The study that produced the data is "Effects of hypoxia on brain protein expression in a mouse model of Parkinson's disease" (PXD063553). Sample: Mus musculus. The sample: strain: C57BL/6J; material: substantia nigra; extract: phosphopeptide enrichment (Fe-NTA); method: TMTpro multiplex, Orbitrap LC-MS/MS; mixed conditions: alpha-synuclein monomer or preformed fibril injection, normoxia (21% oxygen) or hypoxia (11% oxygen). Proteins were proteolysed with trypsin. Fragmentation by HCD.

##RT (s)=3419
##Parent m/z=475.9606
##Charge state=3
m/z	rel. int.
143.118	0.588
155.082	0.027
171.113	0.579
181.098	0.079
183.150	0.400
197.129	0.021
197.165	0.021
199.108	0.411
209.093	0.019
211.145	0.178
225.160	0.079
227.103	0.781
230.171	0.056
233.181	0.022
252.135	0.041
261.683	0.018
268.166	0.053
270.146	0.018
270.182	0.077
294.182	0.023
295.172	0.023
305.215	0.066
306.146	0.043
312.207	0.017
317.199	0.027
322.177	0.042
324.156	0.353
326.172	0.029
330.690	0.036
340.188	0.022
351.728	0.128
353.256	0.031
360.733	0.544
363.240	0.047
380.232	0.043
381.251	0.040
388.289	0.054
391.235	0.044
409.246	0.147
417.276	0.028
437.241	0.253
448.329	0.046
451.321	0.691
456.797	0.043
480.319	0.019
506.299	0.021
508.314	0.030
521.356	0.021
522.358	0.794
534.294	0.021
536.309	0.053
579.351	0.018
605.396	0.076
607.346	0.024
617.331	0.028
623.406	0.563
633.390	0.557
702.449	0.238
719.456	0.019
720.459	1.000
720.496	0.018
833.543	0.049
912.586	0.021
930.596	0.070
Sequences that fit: {"GLVPEPLPTAK(+304.21)": "near certain, 99%"}
Modifications: a TMTpro tag on K11; Molecular formula: C60[13C]7H113N13[15N]2O18; Error: +2.5 ppm; From protein: Ankyrin-2 (Ank2, Q8C8R3); Residues: 1709-1719
Peaks accounted for: y1 at 451.321, y2 at 522.358, y2^2 at 261.683, y3 at 623.406, y3^2 at 312.207, y4 at 720.459, y4^2 at 360.733, y5 at 833.543, y5^2 at 417.276, y6 at 930.596, b2 at 171.113, b3 at 270.182, y3-18 at 605.396, y4-18 at 702.449, y4-18^2 at 351.728, y6-18 at 912.586, y6-18^2 at 456.797, a2 at 143.118, PT-18 internal at 181.098, PL-28 internal at 183.150, VP internal at 197.129, PT internal at 199.108, PE-18 internal at 209.093, PL internal at 211.145, PE internal at 227.103, PTA-18 internal at 252.135, PTA internal at 270.146, PEP-18 internal at 306.146, EPL-18 internal at 322.177, PEP internal at 324.156, VPE internal at 326.172, EPL internal at 340.188, PLPT internal at 409.246, PEPL internal at 437.241, PEPLP internal at 534.294, tag ion at 305.215